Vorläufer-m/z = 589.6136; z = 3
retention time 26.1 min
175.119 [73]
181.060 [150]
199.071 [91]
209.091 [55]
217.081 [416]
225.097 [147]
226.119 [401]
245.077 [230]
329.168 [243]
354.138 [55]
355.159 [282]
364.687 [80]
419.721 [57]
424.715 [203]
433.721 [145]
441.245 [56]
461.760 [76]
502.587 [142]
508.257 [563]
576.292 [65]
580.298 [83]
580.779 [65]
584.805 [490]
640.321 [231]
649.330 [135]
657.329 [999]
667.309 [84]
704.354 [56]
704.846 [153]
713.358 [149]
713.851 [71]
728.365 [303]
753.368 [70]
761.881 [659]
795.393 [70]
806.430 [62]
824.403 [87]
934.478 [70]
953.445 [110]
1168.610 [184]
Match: DEPQEPTNKAPEQQR
Conf.: high, 99%
PTMs: none
Mass error: -2.3 ppm
Explained intensity: 76%
Bond coverage: 7 of 14
Observed mass: 1765.819 Da
Order taken from the database: D1-E2, P6-K9, P11-Q14
Matched peaks: {"y1": 175.119, "y5": 657.329, "y5++": 329.168, "y6": 728.365, "y6++": 364.687, "y10": 1168.610, "y10++": 584.805, "y11++": 649.330, "y12++": 713.358, "y13++": 761.881, "y13+++": 508.257, "b2": 245.077, "y10-NH3++": 576.292, "y11-H2O++": 640.321, "y12-H2O++": 704.354, "y12-NH3++": 704.846, "y13-NH3++": 753.368, "a2": 217.081, "int PQ": 226.119, "int EPQ": 355.159, "int PTNK": 441.245}

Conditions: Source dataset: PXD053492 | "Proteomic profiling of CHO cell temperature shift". The sample derives from Cricetulus griseus. Protease: trypsin. Mass spectrometer Orbitrap Eclipse, fragmentation HCD.